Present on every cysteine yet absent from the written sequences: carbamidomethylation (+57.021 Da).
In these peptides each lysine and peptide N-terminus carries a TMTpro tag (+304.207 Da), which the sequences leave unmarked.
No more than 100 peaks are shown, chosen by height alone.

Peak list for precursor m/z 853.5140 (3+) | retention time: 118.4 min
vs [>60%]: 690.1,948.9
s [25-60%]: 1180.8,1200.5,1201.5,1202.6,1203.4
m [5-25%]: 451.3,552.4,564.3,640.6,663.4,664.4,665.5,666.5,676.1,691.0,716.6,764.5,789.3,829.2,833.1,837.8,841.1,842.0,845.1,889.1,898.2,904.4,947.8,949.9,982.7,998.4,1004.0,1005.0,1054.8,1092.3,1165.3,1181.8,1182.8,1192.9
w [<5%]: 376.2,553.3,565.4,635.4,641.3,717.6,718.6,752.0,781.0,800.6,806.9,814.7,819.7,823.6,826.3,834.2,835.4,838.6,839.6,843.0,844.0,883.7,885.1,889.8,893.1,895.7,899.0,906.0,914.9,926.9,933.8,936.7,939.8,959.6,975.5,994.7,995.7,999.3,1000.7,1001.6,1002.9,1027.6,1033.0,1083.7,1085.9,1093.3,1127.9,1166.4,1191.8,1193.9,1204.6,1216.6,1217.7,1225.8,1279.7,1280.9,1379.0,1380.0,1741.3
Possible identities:
#1 AGMVPSKVPTSMVLTK (99%)
Elemental formula: C96[13C]21H203N21[15N]6O30S2; Precursor error: +1.7 ppm; Matched intensity: 45%; Bonds covered: 10 of 15; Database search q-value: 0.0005; Protein match: Mitochondrial antiviral-signaling protein (MAVS, Q7Z434); Species: Homo sapiens; Stretches of unproven order: G2-M3, P5-V8, P9-T10
Fragment assignments: 376.2: b1 | 451.3: y1 | 552.4: y2 | 553.3: y2 13C | 564.3: b3 | 565.4: b3 13C | 640.6: y9^2+ or b7^2+ | 663.4: b4 | 664.4: b4 13C | 665.5: y3 | 666.5: y3 13C | 690.1: b8^2+ | 764.5: y4 | 895.7: y5 | 898.2: b12^2+ | 947.8: b13^2+ | 948.9: y12^2+ | 982.7: y6 | 1092.3: y15^2+ | 1180.8: y8 | 1181.8: y8 13C

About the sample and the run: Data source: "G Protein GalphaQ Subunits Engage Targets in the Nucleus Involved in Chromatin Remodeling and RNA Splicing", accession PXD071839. In terms of species, the sample is from Homo sapiens. Proximity labeling screen to identify signaling partners of the G protein alpha subunit Galphaq in HEK293A cells using TurboID fused to wild-type or constitutively active (Q209L) Galphaq, with a plasma membrane-targeted TurboID-CaaX as a non-specific control, each in triplicate. Biotinylated proteins were captured by streptavidin and quantified by TMT10plex multiplexed LC-MS/MS. Experimental condition: strain: HEK293A; material: cells; extract: streptavidin pulldown of biotinylated proteins; multiplexed conditions: Galphaq(Q209L)-TurboID, Galphaq(wild type)-TurboID, TurboID-CaaX control. The enzyme used for digestion was trypsin. Spectra from Orbitrap Fusion, fragmentation method CID. Low-resolution MS/MS; allow 0.5 m/z on fragment masses.